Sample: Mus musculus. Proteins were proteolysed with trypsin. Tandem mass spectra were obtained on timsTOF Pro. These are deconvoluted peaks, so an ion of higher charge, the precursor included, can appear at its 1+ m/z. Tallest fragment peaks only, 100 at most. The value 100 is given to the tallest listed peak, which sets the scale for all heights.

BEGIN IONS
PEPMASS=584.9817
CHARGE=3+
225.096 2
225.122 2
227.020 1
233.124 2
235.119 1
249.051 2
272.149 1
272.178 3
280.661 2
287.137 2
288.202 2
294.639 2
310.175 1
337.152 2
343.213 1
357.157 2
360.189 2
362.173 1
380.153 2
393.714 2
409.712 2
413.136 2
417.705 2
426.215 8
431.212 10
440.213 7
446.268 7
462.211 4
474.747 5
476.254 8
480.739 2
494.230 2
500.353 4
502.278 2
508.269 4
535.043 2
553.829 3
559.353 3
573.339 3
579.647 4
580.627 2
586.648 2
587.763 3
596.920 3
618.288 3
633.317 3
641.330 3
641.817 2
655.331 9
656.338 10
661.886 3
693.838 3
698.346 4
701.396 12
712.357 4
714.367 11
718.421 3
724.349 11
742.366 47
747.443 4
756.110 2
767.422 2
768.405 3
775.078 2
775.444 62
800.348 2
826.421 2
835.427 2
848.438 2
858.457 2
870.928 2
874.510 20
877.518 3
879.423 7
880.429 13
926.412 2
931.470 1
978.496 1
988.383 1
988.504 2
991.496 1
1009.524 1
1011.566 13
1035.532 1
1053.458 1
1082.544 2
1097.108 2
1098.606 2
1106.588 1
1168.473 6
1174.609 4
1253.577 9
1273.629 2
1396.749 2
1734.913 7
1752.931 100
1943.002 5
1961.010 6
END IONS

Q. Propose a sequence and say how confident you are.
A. RGFFFSHVGW[Dioxidation]LLVR (prob. 0.90)

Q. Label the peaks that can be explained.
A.
y_4	500.353
y_5	718.421
y_6	775.444
y_7	874.510
y_8	1011.566
y_9	1098.606
b_4	508.269
b_5	655.331
b_6	742.366
b_7	879.423
b_7++	440.213
b_8	978.496
b_10	1253.577
y_5-NH3	701.396
b_6-H2O	724.349
b_7-H2O++	431.212
b_8-H2O++	480.739
b_10-H2O++	618.288
a_6	714.367
prec	1752.931
internal-SH	225.096

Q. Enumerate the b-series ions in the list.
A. b4, b5, b6, b7, b8 and b10.

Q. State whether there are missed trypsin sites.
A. 1 missed, following R1.